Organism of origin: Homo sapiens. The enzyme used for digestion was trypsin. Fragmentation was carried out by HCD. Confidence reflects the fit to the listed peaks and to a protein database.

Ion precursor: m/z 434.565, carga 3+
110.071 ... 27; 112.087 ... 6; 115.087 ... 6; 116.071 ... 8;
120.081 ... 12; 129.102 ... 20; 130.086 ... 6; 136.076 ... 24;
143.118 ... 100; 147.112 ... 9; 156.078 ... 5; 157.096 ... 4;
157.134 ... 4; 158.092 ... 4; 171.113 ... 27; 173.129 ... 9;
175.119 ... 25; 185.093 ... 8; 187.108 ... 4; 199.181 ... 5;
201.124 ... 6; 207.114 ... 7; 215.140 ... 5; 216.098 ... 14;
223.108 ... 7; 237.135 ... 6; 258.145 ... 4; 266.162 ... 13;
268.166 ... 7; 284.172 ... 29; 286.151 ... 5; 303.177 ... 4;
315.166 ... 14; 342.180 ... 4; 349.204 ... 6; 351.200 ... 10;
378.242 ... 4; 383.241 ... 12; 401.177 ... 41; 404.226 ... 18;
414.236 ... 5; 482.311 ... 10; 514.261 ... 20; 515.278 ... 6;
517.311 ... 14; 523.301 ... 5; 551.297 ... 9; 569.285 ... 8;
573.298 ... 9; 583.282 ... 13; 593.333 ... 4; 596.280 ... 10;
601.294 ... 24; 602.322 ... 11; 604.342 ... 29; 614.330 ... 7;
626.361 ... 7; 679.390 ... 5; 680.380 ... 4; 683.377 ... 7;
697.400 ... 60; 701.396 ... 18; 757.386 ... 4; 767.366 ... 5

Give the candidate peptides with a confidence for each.
REDLSPSITQR (confident, 99%)

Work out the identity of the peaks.
mz,ion
175.119,y1
303.177,y2
404.226,y3
517.311,y4
604.342,y5
701.396,y6
351.200,y6²⁺
573.298,y10²⁺
286.151,b2
401.177,b3
514.261,b4
601.294,b5
158.092,y1-NH3
683.377,y6-H2O
583.282,b5-H2O
767.366,b7-H2O
112.087,R-NH3 immonium

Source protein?
Nidogen-1 (NID1, P14543), residues 123 to 133.

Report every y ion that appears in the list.
y1, y2, y3, y4, y5, y6 and y10.